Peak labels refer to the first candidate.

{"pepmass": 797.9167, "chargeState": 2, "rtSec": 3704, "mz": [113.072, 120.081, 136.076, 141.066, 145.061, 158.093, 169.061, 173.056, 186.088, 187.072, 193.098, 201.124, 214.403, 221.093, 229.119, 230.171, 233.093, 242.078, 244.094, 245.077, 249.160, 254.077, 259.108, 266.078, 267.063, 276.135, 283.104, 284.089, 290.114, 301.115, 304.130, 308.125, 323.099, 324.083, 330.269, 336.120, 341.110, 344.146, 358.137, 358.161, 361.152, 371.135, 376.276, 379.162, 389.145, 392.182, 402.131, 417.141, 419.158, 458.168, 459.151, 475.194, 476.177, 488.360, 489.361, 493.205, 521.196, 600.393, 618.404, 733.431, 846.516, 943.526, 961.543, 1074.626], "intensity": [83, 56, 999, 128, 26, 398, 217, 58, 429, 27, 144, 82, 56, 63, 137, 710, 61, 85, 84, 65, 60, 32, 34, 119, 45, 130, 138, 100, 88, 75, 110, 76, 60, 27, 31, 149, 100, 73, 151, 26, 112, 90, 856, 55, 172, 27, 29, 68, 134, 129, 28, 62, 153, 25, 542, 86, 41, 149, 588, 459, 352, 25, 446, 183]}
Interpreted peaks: 136.076 imm(Y); 145.061 int DG-CO; 158.093 a2; 169.061 b2-NH3; 173.056 int DG; 186.088 b2; 187.072 int AD; 193.098 int GY-CO; 201.124 int ID-CO; 221.093 int GY; 229.119 int ID; 230.171 cleaved tag; 244.094 int ADG; 245.077 int DE; 283.104 b3-H2O; 284.089 b3-NH3; 301.115 b3; 336.120 int DGY; 341.110 b4-NH3; 344.146 int DLD; 358.137 b4; 358.161 int LDE; 376.276 y1; 392.182 int YID; 489.361 y2; 493.205 a5; 521.196 b5; 600.393 y3-H2O; 618.404 y3; 733.431 y4; 846.516 y5; 943.526 y6-H2O; 961.543 y6; 1074.626 y7
Ranking:
1. NADGYIDLDELK[TMT6plex] (almost certain)
Modified residues: a TMT 6/10/11-plex tag on K12
Calculated mass: 1593.8089 Da
Source protein: Troponin C, slow skeletal and cardiac muscles (Tnnc1, P19123)
Position in protein: 107-118
Species: Mus musculus
Precursor neutral mass: 1593.819 Da

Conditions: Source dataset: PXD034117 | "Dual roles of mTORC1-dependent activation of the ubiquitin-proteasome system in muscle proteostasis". The sample under study is from Mus musculus. Conditions of this sample: material: skeletal muscle. The sample was digested using trypsin. The instrument used was Q Exactive HF.